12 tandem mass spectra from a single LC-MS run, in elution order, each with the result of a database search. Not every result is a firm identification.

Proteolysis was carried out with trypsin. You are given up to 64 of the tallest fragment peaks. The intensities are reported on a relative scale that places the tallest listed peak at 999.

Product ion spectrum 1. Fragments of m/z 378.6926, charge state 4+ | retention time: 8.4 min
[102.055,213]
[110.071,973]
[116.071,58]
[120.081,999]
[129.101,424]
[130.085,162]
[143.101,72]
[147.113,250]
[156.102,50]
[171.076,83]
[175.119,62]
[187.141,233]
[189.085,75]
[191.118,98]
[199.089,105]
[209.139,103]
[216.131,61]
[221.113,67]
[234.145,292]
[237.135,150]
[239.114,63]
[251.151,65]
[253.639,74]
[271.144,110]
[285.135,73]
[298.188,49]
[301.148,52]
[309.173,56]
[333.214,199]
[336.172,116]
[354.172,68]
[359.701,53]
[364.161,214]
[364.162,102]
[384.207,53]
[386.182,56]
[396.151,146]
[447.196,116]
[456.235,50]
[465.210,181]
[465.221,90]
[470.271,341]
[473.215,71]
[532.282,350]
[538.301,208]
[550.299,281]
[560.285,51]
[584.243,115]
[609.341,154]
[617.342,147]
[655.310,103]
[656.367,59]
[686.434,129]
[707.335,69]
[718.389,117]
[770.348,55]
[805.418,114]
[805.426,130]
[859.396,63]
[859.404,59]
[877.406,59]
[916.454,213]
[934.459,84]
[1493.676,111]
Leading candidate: PEHTIESTFHVSK - secure
Precursor mass error: -0.2 ppm
Intensity explained: 64%
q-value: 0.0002
Identified fragments: imm F = 120.081, imm H = 110.071, y1-H2O = 129.101, y4 = 470.271, y2 = 234.145, y1 = 147.113, b3 = 364.161, imm E = 102.055, y8-H2O = 916.454, y3 = 333.214, b4 = 465.210, y1-NH3 = 130.085, int HV = 237.135, y5 = 617.342, y6 = 718.389, b4-H2O = 447.196, y7 = 805.418, int HV-CO = 209.139, y8 = 934.459, int ST-H2O = 171.076, int ST = 189.085, int FH = 285.135, int STFH = 473.215, b6 = 707.335, b6++ = 354.172, int HT = 239.114, y2-H2O = 216.131, b8-H2O = 877.406, y5++ = 309.173, int TFH = 386.182, y6++ = 359.701, b5-H2O = 560.285

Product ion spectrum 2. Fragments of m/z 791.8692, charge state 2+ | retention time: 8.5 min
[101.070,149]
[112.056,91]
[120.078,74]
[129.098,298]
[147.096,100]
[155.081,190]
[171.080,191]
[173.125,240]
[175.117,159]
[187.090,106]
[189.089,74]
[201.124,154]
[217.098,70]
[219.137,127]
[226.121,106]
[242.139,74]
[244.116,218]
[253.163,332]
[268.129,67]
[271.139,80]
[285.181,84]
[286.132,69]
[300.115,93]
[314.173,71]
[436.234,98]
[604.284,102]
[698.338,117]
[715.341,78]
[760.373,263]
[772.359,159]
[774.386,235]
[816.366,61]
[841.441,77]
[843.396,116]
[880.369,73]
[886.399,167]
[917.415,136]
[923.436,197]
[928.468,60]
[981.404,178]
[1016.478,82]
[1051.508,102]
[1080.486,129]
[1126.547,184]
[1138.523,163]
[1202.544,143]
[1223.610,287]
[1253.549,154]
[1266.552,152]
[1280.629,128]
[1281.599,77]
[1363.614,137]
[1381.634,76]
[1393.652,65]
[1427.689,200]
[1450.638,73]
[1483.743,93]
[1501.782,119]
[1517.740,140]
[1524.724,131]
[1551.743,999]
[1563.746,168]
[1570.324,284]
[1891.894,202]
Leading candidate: SIQDSQYGVEYHR at M+1 - secure
Intensity explained: 20%
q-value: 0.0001
Identified fragments: y6 = 760.373, a2 = 173.125, y7 = 923.436, y9 = 1138.523, y1 = 175.117, b2 = 201.124, y10 = 1253.549, imm Q = 101.070, y11-H2O = 1363.614, y8 = 1051.508, y4 = 604.284, y11 = 1381.634

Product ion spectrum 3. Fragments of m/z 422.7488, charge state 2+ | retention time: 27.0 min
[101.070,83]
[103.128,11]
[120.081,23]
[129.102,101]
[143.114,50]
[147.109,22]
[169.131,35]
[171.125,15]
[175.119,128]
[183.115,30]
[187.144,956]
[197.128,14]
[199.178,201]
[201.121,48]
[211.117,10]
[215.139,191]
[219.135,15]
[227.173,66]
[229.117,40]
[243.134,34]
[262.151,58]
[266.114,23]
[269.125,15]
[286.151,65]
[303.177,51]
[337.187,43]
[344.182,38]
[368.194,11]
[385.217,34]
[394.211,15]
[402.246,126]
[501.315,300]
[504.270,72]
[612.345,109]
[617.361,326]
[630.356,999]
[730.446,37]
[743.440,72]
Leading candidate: TLEVVQR - secure
Precursor mass error: +1.9 ppm
Intensity explained: 74%
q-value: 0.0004
Identified fragments: y5 = 630.356, a2 = 187.144, y4 = 501.315, b2 = 215.139, y1 = 175.119, y3 = 402.246, y5-H2O = 612.345, imm Q = 101.070, y6 = 743.440, y2-NH3 = 286.151, y2 = 303.177, int EV-CO = 201.121, int EV = 229.117, b3 = 344.182, int LE = 243.134, y3-NH3 = 385.217, b2-H2O = 197.128

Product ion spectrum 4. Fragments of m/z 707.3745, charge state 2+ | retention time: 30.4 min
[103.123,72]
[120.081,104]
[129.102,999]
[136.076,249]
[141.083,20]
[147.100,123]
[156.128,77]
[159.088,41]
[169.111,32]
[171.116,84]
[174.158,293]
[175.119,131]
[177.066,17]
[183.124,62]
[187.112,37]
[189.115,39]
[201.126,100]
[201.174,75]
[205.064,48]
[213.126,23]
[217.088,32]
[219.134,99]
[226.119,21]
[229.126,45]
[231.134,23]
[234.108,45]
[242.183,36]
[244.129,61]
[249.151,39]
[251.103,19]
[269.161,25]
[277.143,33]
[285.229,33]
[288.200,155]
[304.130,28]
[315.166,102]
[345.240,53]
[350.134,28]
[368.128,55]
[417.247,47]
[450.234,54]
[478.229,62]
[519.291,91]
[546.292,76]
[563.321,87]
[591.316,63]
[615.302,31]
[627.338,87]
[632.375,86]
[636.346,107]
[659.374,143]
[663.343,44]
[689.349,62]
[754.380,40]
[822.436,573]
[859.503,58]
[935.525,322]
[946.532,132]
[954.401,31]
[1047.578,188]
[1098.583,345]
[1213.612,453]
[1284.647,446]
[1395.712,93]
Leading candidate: KADYIYIEEIR at M+1 - secure
Intensity explained: 46%
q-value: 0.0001
Identified fragments: y6 = 822.436, y9 = 1213.612, y10 = 1284.647, y8 = 1098.583, y7 = 935.525, imm Y = 136.076, y2 = 288.200, y5 = 659.374, y1 = 175.119, b3 = 315.166, a5 = 563.321, y4 = 546.292, b5 = 591.316, b4 = 478.229, a4 = 450.234, y3 = 417.247, b6 = 754.380, int ADY = 350.134

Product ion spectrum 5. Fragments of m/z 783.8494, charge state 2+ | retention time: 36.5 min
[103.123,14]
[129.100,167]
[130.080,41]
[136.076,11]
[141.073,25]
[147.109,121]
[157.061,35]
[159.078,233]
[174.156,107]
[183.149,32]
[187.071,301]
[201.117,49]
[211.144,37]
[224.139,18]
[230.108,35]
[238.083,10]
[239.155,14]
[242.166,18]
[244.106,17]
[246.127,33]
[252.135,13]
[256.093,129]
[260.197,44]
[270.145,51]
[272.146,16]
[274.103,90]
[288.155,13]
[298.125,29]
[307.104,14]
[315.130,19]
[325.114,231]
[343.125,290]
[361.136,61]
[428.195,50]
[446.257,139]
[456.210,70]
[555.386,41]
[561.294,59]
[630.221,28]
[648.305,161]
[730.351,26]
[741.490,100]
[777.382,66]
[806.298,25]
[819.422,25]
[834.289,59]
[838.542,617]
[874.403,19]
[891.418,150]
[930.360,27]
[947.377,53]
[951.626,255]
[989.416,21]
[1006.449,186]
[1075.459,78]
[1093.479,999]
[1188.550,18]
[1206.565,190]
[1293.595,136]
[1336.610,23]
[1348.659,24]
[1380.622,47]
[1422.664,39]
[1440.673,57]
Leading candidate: unassigned

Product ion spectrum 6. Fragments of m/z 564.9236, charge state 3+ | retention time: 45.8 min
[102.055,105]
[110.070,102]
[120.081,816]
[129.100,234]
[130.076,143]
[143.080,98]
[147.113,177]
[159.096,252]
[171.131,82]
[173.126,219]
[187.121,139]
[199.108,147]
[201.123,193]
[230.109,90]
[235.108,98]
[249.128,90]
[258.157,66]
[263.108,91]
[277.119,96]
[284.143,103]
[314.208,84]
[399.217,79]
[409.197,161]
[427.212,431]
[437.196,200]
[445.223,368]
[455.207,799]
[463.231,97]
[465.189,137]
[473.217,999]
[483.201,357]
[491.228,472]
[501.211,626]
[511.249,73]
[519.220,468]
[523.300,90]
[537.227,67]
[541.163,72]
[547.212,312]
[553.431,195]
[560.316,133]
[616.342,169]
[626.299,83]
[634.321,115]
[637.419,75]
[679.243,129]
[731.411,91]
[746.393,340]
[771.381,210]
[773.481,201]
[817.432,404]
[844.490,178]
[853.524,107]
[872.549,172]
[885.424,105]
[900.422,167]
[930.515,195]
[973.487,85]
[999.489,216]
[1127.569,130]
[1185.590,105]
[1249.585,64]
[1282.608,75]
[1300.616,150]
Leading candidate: EDFDSVVEHWDSVK at M+1 - probable
Intensity explained: 17%
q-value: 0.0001
Identified fragments: imm F = 120.081, y8 = 999.489, y6 = 771.381, y1 = 147.113, y7 = 900.422, y11 = 1300.616, y5 = 634.321, y10 = 1185.590, a1 = 102.055, imm H = 110.070, y11-H2O = 1282.608

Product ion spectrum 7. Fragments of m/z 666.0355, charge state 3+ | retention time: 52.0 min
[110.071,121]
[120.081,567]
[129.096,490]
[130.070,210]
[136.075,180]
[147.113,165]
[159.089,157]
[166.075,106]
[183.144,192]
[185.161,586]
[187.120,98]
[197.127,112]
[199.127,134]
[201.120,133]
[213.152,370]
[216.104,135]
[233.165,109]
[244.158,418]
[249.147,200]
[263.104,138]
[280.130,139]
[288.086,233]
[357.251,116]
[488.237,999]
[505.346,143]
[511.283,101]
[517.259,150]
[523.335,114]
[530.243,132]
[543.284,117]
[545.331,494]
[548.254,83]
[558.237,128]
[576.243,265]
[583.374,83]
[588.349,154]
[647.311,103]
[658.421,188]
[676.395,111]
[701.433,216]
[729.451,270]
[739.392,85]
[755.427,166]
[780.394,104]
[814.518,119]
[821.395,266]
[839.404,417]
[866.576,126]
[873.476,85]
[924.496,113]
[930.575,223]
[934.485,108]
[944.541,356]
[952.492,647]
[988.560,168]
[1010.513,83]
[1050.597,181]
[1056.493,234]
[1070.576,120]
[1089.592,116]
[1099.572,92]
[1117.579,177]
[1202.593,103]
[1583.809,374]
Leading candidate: KPQPDWSIVSQALPTLSK at M+1 - probable
Intensity explained: 21%
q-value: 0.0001
Identified fragments: b8 = 952.492, y5 = 545.331, b7 = 839.404, y9 = 944.541, y7 = 729.451, b7-H2O = 821.395, y1 = 147.113, a8 = 924.496, b8-H2O = 934.485

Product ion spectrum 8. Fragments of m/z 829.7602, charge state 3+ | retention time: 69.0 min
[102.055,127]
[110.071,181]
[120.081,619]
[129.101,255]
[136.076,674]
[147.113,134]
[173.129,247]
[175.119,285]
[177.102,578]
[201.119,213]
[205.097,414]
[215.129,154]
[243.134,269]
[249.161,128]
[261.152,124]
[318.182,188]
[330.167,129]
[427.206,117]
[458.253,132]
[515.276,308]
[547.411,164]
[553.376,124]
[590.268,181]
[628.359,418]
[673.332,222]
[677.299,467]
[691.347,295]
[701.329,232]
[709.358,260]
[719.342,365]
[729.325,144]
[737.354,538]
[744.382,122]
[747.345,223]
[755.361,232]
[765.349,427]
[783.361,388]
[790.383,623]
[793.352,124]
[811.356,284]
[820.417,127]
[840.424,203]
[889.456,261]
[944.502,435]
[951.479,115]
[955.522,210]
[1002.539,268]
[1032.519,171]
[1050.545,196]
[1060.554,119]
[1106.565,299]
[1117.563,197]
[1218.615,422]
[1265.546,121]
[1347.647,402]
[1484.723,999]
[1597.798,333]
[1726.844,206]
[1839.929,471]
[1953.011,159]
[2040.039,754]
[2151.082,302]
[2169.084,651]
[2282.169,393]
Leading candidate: GFLESILELHETDLVLSYHDR at M+1 - secure
Intensity explained: 56%
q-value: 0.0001
Identified fragments: b13 = 1484.723, y17 = 2040.039, imm Y = 136.076, y18 = 2169.084, y6 = 790.383, imm F = 120.081, a2 = 177.102, y15 = 1839.929, y5 = 677.299, y10 = 1218.615, b2 = 205.097, y11 = 1347.647, y19 = 2282.169, b14 = 1597.798, y18-H2O = 2151.082, y1 = 175.119, int LE = 243.134, b9 = 1002.539, b8 = 889.456, y14 = 1726.844, y9 = 1117.563, b3 = 318.182, y4 = 590.268, imm H = 110.071, y16 = 1953.011, int LES = 330.167, imm E = 102.055, y3 = 427.206

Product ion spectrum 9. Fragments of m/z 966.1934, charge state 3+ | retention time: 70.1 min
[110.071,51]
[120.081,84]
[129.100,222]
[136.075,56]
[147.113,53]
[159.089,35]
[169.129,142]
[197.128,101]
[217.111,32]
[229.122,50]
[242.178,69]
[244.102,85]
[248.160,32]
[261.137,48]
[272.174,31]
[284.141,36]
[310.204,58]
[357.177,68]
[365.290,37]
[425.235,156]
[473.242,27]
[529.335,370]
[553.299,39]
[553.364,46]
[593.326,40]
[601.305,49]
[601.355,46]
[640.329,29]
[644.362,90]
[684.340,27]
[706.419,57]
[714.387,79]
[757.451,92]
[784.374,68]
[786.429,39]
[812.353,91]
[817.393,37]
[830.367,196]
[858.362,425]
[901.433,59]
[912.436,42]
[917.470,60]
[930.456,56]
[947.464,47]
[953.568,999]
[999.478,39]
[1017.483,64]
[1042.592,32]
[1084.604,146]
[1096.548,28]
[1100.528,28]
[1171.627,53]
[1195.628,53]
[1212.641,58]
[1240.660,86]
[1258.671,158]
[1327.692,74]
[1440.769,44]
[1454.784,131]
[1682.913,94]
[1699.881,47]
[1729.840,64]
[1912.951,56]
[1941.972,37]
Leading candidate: LKPVFEQLSESPVLDQMPVIDPALTK at M+2 - secure
Intensity explained: 50%
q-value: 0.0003
Identified fragments: y9 = 953.568, y5 = 529.335, b11 = 1258.671, y10 = 1084.604, b13 = 1454.784, int PV = 197.128, b15 = 1682.913, y7 = 757.451, y6 = 644.362, b11-H2O = 1240.660, imm F = 120.081, y12 = 1327.692, int LDQ = 357.177, b10 = 1171.627, y1 = 147.113, y11-NH3 = 1195.628, y13 = 1440.769, int PVIDPA = 593.326, int PVLDQ = 553.299, b17 = 1941.972, b9 = 1042.592, y2 = 248.160, int PVFE = 473.242, int PVLDQM = 684.340

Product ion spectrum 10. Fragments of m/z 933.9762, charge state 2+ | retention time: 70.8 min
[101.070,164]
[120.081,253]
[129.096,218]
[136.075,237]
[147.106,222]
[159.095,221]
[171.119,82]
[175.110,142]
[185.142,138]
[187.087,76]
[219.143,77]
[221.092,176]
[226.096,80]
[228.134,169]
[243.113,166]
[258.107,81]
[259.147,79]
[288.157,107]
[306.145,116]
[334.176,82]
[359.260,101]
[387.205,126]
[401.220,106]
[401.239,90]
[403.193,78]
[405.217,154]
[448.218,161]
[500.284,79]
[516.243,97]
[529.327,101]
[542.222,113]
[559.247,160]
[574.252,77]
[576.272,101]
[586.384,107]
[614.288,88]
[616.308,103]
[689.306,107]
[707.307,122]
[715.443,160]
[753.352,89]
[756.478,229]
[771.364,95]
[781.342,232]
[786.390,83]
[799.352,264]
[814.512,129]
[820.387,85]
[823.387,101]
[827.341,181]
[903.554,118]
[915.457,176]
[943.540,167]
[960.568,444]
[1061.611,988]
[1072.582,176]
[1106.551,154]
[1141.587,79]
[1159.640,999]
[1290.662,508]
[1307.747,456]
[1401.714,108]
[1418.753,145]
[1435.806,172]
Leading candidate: YGLNQMSEEVENLLVK at M+1 - secure
Intensity explained: 33%
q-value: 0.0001
Identified fragments: y10 = 1159.640, y11 = 1290.662, imm Y = 136.075, y9 = 1072.582, b2 = 221.092, y8 = 943.540, imm Q = 101.070, b4 = 448.218, b5-NH3 = 559.247, y6 = 715.443, y7 = 814.512, b6 = 707.307, y12-NH3 = 1401.714, y5 = 586.384, b6-H2O = 689.306, y3 = 359.260, b5 = 576.272, b3 = 334.176

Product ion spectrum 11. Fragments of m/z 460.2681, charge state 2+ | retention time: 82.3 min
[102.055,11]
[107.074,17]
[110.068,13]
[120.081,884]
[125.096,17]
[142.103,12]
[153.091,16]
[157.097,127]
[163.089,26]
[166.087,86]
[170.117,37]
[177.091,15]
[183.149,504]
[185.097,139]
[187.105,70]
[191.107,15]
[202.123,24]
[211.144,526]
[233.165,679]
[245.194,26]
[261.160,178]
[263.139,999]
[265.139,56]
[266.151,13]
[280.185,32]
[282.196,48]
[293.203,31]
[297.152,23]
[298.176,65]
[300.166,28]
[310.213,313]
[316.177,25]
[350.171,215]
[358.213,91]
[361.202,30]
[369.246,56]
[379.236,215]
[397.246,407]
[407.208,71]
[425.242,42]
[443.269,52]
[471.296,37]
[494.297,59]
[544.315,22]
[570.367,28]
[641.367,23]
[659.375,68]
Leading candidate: FLPIVSPF - secure
Precursor mass error: +0.2 ppm
Intensity explained: 79%
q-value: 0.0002
Identified fragments: y2 = 263.139, imm F = 120.081, a2 = 233.165, int LP = 211.144, int LP-CO = 183.149, int PIVS = 397.246, int PIV = 310.213, y3 = 350.171, b2 = 261.160, b3 = 358.213, y1 = 166.087, y6 = 659.375, int PIVSP = 494.297, b4 = 471.296, b5 = 570.367, y6-H2O = 641.367, y5-H2O = 544.315

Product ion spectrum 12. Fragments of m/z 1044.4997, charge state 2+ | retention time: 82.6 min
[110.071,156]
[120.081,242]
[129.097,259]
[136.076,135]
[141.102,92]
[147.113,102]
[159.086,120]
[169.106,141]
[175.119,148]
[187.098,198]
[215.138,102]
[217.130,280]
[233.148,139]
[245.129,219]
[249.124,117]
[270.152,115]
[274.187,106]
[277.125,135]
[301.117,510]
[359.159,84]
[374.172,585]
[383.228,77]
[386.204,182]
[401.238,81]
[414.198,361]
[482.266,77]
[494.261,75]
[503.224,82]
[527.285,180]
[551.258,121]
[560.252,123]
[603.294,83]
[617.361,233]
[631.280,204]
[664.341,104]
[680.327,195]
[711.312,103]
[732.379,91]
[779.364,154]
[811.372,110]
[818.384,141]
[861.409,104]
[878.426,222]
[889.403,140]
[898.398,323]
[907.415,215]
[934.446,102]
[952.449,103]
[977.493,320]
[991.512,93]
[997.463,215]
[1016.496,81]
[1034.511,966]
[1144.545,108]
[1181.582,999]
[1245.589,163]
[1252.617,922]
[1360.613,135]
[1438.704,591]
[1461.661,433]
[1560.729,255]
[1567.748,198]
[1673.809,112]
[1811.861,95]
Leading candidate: DANILVTDTFVSMGEEFAK at M+1 - secure
Intensity explained: 29%
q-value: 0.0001
Identified fragments: b3 = 301.117, y13 = 1461.661, b4 = 414.198, y8 = 898.398, y18-H2O++ = 977.493, y14 = 1560.729, imm F = 120.081, y9 = 997.463, y6 = 680.327, a4 = 386.204, b5 = 527.285, y11 = 1245.589, y12 = 1360.613, y15 = 1673.809, y7 = 811.372, y10 = 1144.545, y1 = 147.113, y4 = 494.261